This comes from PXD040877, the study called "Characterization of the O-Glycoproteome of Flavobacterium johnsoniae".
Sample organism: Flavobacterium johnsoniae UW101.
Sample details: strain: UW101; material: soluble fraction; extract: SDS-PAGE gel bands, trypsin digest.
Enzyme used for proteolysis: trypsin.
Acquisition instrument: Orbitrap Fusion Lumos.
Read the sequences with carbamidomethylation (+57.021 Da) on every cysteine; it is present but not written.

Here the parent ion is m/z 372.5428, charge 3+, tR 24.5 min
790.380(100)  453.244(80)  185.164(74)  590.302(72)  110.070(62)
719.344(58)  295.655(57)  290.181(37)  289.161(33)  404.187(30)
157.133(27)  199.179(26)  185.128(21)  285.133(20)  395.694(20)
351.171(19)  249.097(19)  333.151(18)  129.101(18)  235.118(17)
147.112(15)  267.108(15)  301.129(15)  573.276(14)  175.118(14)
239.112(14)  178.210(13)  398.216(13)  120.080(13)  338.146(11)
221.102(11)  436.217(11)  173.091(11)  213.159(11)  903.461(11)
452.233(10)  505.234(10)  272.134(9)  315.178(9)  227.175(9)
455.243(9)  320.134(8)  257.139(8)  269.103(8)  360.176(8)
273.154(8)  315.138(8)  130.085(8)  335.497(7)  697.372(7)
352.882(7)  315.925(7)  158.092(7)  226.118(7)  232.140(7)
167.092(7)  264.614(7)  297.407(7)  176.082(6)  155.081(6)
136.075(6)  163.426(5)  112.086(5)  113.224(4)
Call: no reliable match
Measured neutral mass: 1114.607 Da